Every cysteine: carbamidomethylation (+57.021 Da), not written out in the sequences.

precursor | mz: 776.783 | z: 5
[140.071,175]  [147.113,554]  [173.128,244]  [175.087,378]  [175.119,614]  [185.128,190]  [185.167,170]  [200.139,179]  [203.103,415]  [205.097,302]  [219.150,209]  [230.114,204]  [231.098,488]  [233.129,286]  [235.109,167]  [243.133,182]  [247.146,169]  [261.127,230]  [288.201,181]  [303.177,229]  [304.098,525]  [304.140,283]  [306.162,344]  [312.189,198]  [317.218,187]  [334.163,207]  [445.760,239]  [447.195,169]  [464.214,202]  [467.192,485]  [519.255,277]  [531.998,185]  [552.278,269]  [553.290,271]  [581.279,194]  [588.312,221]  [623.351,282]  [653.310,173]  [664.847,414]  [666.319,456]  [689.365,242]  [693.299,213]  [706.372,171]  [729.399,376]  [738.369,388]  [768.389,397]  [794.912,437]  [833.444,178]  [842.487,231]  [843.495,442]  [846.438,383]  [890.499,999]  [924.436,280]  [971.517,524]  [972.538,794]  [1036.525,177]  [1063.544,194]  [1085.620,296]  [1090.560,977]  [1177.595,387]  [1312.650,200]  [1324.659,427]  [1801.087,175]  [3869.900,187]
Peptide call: TEAQFHGLFVLSHPASFTSSM(+15.99)IM(+15.99)SVDHPGLTFSLR (tentative, 60%)
Neutral mass: 3878.879 Da
Annotated peaks: y1 at 175.119, y2 at 288.201, y5 at 623.351, y8++ at 445.760, y12++ at 664.847, y13++ at 738.369, y14++ at 794.912, b2 at 231.098, y5-H2O++ at 303.177, y13-CH4SO++ at 706.372, a2 at 203.103

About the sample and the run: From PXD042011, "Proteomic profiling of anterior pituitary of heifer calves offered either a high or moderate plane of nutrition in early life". The sample material stems from Bos taurus. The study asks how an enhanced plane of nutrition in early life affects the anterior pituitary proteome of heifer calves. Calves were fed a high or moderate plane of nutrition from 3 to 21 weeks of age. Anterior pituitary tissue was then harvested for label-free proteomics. The sample: material: anterior pituitary; time: 21 weeks of age. The protease used was trypsin. For these measurements the instrument was Q Exactive HF and fragmentation was done by HCD.